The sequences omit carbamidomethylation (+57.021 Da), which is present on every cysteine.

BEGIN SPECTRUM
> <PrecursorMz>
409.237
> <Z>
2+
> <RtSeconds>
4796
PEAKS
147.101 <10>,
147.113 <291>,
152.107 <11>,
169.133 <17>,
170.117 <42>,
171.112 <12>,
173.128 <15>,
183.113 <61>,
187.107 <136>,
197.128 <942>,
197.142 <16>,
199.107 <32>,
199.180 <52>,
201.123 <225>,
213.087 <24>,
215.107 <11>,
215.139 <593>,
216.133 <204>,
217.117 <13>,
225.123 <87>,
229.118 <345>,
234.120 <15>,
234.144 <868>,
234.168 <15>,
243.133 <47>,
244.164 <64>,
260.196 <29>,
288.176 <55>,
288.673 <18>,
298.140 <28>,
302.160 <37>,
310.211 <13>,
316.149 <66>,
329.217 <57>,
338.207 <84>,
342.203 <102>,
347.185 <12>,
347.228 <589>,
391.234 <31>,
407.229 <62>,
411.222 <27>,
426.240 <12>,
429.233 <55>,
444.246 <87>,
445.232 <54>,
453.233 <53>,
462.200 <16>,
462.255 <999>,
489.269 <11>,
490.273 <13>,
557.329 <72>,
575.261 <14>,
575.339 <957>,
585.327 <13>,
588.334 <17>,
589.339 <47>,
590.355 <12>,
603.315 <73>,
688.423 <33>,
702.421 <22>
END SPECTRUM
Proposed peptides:
1. EIIDLSK (50%)
2. EILDLSK (50%)
Ions assigned, assuming the first: 147.113 (y1+ +K), 234.144 (y2+ +S), 347.228 (y3+ +L), 462.255 (y4+ +D), 575.339 (y5+ +I), 288.176 (y5++), 688.423 (y6+ +I), 243.133 (b2+ +EI), 216.133 (y2-H2O+), 217.117 (y2-NH3+), 329.217 (y3-H2O+), 444.246 (y4-H2O+), 445.232 (y4-NH3+), 557.329 (y5-H2O+), 225.123 (b2-H2O+), 338.207 (b3-H2O+), 453.233 (b4-H2O+), 215.139 (a2+), 173.128 (int(LS-CO)), 183.113 (int(LS-H2O)), 201.123 (int(LS)), 229.118 (int(ID)), 298.140 (int(DLS-H2O)), 316.149 (int(DLS)), 342.203 (int(IID)), 429.233 (int(IDLS))

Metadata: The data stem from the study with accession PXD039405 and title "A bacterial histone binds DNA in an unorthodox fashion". Sample details: organism: Bdellovibrio bacteriovorus; material: cells; extract: whole cell extract; method: Q Exactive, HCD, 120 min gradient. Enzymatic digestion was performed using trypsin. MS2 fragmentation method: HCD.